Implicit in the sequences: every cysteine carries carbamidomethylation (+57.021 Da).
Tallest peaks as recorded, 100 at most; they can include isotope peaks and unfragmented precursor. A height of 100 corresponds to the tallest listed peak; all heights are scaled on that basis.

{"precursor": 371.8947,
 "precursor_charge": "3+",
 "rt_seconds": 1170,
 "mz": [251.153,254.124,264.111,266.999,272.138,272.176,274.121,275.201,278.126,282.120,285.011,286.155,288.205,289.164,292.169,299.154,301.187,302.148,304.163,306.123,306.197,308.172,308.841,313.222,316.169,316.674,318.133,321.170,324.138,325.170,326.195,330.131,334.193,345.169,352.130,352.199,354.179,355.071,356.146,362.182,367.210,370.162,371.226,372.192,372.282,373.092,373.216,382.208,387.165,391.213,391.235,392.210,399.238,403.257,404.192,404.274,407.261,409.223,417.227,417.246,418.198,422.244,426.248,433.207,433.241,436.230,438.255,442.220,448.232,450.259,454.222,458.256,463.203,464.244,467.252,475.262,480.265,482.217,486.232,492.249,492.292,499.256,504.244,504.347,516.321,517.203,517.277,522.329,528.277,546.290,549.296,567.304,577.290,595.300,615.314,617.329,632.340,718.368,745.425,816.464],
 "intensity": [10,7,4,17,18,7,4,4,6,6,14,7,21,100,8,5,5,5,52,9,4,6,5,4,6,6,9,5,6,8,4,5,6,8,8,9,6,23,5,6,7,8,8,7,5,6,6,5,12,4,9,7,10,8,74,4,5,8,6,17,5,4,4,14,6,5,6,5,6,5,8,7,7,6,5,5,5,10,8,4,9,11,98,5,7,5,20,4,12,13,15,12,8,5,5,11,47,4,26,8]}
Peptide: AILALKAEER - 99%
Elemental formula: C49H88N14O15; Monoisotopic mass: 1112.6554 Da; Bonds covered: 6 of 9; Measured neutral mass: 1112.662 Da; Residues whose order the peaks leave open: A1-L3, E9-R10
Fragment matches:
y2-H2O	286.155
y2	304.163
y5++	316.674
AEE internal	330.131
y3	433.207
y4-H2O	486.232
y4	504.244
y5-NH3	615.314
y5	632.340
y6	745.425
y7	816.464
Likely interfering peptide: IHTGWLDNR (3+, m/z 371.20): b2 251.153, y2 289.164, b3 352.199, y3 404.192, b4 409.223, y4 517.277, b5 595.300

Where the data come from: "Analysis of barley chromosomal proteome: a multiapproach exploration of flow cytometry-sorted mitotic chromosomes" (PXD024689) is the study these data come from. Sampled organism(s): Hordeum vulgare. Conditions of this sample: strain: Morex. Cleavage enzyme: trypsin. The instrument was maXis.